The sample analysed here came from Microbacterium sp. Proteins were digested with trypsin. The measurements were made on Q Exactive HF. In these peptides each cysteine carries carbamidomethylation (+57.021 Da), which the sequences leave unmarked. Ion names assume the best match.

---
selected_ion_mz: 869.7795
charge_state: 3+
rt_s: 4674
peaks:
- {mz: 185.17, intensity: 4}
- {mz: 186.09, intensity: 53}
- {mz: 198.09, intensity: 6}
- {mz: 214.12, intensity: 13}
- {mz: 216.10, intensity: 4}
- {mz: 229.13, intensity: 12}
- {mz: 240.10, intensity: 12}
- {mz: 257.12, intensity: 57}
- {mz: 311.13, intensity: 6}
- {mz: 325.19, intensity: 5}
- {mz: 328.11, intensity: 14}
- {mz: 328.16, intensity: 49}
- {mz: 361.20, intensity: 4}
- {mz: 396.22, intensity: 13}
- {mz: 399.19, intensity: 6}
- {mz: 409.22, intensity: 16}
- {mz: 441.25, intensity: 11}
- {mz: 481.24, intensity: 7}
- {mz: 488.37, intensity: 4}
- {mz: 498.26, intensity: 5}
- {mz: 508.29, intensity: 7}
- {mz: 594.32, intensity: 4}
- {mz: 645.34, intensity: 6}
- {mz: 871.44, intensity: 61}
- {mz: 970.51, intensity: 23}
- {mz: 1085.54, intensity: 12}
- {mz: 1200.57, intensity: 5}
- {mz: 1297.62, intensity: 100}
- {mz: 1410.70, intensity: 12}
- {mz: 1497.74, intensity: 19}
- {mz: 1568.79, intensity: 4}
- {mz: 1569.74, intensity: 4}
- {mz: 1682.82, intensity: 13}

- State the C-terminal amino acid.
  R (arginine).

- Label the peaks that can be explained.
    186.09 b2
  198.09 int TN-18
  214.12 int NV
  216.10 int TN
  229.13 a3
  240.10 b3-17
  257.12 b3
  311.13 b4-17
  328.11 int PDD
  328.16 b4
  409.22 y3
  441.25 b5
  481.24 b6-17
  498.26 b6
  508.29 y4
  594.32 b7-17
  645.34 y5
  871.44 y7
  970.51 y8
  1085.54 y9
  1200.57 y10
  1297.62 y11
  1410.70 y12
  1497.74 y13
  1568.79 y14
  1682.82 y15

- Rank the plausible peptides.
  NAAALGLTNVNASLPDDVPEHVSFR
Confidence in the match: high

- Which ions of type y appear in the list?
  y3, y4, y5, y7, y8, y9, y10, y11, y12, y13, y14 and y15.

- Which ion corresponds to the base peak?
  The signal at m/z 1297.62 is annotated y11: the last 11 residues (PDDVPEHVSFR), charge 1+.

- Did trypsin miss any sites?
  Zero missed sites.